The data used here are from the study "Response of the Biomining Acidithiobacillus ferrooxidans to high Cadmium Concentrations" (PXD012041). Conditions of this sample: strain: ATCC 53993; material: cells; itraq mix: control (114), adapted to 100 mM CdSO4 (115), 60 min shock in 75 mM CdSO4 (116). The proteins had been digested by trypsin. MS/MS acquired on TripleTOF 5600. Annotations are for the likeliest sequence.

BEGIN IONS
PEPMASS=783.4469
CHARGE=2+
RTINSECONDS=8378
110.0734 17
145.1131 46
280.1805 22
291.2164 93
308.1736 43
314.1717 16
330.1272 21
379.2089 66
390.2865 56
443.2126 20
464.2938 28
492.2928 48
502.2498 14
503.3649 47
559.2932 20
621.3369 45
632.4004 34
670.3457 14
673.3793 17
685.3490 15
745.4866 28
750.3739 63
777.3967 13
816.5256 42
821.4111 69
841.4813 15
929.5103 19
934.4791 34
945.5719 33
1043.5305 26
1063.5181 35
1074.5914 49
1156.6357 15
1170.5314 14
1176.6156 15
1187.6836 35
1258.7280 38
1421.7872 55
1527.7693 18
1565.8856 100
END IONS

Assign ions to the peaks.
mz,ion
280.1805,a(1)
291.2164,y(1)
308.1736,b(1)
314.1717,int(AIE)
330.1272,int(EEA)
379.2089,b(2)
390.2865,y(2)
443.2126,int(AIEE)
464.2938,a(3)
492.2928,b(3)
503.3649,y(3)
621.3369,b(4)
632.4004,y(4)
745.4866,y(5)
750.3739,b(5)
816.5256,y(6)
821.4111,b(6)
934.4791,b(7)
945.5719,y(7)
1063.5181,b(8)
1074.5914,y(8)
1176.6156,b(9)
1187.6836,y(9)
1258.7280,y(10)
1565.8856,parent

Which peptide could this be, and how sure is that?
[iTRAQ4plex]-YAIEEALELVK[iTRAQ4plex] - 99%